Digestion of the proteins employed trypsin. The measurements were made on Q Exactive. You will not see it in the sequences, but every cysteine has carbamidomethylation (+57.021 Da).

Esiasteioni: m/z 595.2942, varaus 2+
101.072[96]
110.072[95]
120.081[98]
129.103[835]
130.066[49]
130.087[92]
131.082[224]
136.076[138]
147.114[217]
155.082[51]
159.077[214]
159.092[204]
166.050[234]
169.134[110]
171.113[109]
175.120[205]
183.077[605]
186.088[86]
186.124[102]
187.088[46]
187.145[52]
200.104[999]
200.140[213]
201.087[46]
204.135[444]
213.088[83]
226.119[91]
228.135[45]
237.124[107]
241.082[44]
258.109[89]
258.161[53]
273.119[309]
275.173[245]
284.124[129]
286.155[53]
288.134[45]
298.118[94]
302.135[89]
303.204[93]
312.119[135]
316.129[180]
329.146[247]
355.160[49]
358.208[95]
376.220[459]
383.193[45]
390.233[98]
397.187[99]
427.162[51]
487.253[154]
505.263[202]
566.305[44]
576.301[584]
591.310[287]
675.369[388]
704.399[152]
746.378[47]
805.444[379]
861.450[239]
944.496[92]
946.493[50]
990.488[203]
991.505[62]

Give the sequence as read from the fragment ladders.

For the precursor at m/z 595.2942 in charge state 2+, the neutral mass is 1188.574 Da.

y series from the C-terminal end, starting value H2O + H+ (19.018):
y1 147.114: +128.096 = K
y2 204.135: +57.021 = G
y3 275.173: +71.038 = A
y4 376.220: +101.047 = T
y5 505.263: +129.043 = E
y6 576.301: +71.038 = A
y7 675.369: +99.068 = V
y8 861.450: +186.081 = W
y9 990.488: +129.038 = E
End of the y ladder to MH+: 199.09 = a gap, perhaps A + Q

From the N-terminus, the b series, with one proton (1.007) as its origin:
b2 200.104: +199.097 = a gap, perhaps A + Q
b3 329.146: +129.042 = E

Partial sequence: [199.097]EWVAETAGK.

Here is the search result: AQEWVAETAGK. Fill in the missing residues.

AQ weighs 199.096, for the gap of 199.097.
Whole peptide: calculated 1188.578 Da, measured 1188.574.

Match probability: 0.99
Ions assigned:
* 101.072 = imm Q
* 129.103 = y1-H2O
* 130.087 = y1-NH3
* 147.114 = y1
* 159.092 = imm W
* 171.113 = internal VA
* 183.077 = b2-NH3
* 186.124 = y2-H2O
* 200.104 = b2
* 201.087 = internal AE
* 204.135 = y2
* 258.109 = internal QE
* 258.161 = internal WV-CO
* 275.173 = y3
* 284.124 = internal AET-H2O
* 286.155 = internal WV
* 288.134 = internal EW-CO
* 298.118 = internal EW-H2O
* 302.135 = internal AET
* 312.119 = b3-NH3
* 316.129 = internal EW
* 329.146 = b3
* 358.208 = y4-H2O
* 376.220 = y4
* 487.253 = y5-H2O
* 505.263 = y5
* 576.301 = y6
* 675.369 = y7
* 861.450 = y8
* 990.488 = y9